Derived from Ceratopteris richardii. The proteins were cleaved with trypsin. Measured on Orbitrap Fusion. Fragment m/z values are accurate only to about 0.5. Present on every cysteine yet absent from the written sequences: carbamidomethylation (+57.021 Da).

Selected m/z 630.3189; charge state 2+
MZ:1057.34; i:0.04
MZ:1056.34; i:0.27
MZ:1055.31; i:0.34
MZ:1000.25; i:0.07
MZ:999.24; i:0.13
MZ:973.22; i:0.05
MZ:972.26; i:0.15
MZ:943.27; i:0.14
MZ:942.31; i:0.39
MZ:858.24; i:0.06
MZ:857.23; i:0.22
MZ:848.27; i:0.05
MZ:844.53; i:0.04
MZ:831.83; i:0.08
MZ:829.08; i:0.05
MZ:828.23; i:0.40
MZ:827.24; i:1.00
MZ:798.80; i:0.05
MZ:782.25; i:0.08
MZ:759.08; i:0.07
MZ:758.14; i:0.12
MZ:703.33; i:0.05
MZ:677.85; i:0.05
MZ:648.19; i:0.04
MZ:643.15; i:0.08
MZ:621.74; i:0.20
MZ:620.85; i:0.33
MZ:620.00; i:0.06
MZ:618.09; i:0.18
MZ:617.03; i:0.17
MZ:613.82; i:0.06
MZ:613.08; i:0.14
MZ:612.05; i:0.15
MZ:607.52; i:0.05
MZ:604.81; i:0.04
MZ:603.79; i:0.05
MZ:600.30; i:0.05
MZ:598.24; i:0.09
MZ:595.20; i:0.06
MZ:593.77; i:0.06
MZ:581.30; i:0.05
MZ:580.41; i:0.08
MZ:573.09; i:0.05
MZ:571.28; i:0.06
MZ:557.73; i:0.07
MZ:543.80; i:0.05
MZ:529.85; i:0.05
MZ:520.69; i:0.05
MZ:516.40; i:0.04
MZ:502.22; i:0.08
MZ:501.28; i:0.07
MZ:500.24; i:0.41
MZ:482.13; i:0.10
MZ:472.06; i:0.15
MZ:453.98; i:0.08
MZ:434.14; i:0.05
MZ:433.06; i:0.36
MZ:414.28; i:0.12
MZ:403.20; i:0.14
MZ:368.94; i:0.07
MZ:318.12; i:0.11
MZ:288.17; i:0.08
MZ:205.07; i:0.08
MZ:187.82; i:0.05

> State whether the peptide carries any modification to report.
Yes. What should be reported: oxidation on M2.

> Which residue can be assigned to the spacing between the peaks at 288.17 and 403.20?
The interval measures 115.03 and matches aspartate (D), residue mass 115.03.

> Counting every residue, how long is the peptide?
11 residues.

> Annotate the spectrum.
- y2 +LR, 288.17
- y3 +D, 403.20
- y4 +V, 502.22
- y5 +D, 617.03
- y7 +PL, 827.24
- y7^2, 414.28
- y8 +D, 942.31
- y8^2, 472.06
- y9 +L, 1055.31
- b2 +GM[+15.9949], 205.07
- b3 +L, 318.12
- b4 +D, 433.06
- b6 +PL, 643.15
- b7 +D, 758.14
- b8 +V, 857.23
- b9 +D, 972.26
- p-H2O^2, 620.85
- b4+i, 434.14
- b7+i, 759.08
- y7+i, 828.23
- b8+i, 858.24
- y8+i, 943.27
- b9+i, 973.22
- y9+i, 1056.34

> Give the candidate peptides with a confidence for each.
GM[+15.9949]LDPLDVDLR
Est. probability: 99%